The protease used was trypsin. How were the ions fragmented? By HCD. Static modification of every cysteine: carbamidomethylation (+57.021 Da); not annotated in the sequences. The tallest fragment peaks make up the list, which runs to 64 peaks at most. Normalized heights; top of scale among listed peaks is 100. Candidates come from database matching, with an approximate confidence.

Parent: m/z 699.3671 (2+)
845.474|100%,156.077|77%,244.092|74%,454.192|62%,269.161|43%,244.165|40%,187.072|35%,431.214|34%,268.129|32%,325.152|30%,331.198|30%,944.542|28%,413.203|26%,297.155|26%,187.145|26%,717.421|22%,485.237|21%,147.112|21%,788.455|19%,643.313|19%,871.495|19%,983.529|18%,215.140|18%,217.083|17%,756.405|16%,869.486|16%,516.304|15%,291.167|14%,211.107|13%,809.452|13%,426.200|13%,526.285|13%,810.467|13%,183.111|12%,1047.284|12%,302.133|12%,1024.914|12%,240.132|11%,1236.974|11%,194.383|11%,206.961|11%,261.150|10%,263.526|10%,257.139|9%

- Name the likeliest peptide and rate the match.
  [Gln->pyro-Glu]-QVGGEVGASSVLSPK (firm)

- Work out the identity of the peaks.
  147.11 y1+, 183.11 a2+, 211.11 b2+, 240.13 a3+, 244.09 internal GGE, 244.17 y2+, 268.13 b3+, 297.16 a4+, 325.15 b4+, 331.20 y3+, 426.20 a5+, 454.19 b5+, 717.42 y7+, 788.46 y8+, 845.47 y9+, 944.54 y10+

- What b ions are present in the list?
  b2, b3, b4 and b5.

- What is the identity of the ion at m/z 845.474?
  Peak m/z 845.474 -> y9+: the last 9 residues (GASSVLSPK), charge 1+.

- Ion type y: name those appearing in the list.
  y1, y2, y3, y7, y8, y9 and y10.

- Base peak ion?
  m/z 845.474 is identified as y9+, representing the last 9 residues (GASSVLSPK), charge 1+.